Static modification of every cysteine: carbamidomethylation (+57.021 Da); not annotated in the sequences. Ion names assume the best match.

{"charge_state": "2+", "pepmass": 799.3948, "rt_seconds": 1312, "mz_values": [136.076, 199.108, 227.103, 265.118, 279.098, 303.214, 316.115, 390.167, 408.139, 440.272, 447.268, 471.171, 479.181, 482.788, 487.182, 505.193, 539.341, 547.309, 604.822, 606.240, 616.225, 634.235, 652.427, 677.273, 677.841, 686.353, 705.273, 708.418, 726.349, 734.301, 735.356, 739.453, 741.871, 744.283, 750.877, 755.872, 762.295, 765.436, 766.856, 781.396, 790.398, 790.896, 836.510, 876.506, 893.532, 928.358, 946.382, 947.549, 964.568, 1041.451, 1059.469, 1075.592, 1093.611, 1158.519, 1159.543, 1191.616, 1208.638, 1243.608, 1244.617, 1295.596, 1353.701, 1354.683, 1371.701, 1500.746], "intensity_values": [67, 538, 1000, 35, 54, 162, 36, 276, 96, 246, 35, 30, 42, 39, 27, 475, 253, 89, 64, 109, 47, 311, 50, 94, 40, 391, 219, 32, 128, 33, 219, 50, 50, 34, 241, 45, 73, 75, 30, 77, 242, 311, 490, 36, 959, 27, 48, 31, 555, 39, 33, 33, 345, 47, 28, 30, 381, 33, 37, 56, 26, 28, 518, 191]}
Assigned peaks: y2 = 303.214, y3 = 440.272, y4 = 539.341, y5 = 652.427, y6 = 739.453, y7 = 836.510, y8 = 893.532, y8++ = 447.268, y9 = 964.568, y9++ = 482.788, y10 = 1093.611, y10++ = 547.309, y11 = 1208.638, y11++ = 604.822, y12 = 1371.701, y12++ = 686.353, y13 = 1500.746, y13++ = 750.877, b2 = 227.103, b3 = 390.167, b4 = 505.193, b5 = 634.235, b6 = 705.273, b7 = 762.295, b9 = 946.382, b10 = 1059.469, b12 = 1295.596, b13++ = 726.349, y8-NH3 = 876.506, y9-NH3 = 947.549, y10-H2O = 1075.592, y11-NH3 = 1191.616, y12-H2O = 1353.701, y12-NH3 = 1354.683, y12-NH3++ = 677.841, y13-H2O++ = 741.871, b4-H2O = 487.182, b5-H2O = 616.225, b7-H2O = 744.283, b10-H2O = 1041.451, a2 = 199.108, a5 = 606.240, a7 = 734.301, precursor-H2O++ = 790.398, precursor-NH3++ = 790.896, internal YD = 279.098, internal DEA = 316.115, internal EYD = 408.139, internal YDEA = 479.181, immonium Y = 136.076
Match: PEYDEAGPSIVHRK
Est. probability: 0.90
Modifications: none
Elemental formula: C70H108N20O23
Monoisotopic mass: 1596.7896 Da
Bond coverage: 13 of 13
From protein: Actin, gamma-enteric smooth muscle (ACTG2, P63267)
Position in protein: 361-374
Species: Homo sapiens
Residues the ladder does not order: none

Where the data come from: The sample originates from Homo sapiens. Enzyme used for proteolysis: trypsin. Fragmented by HCD.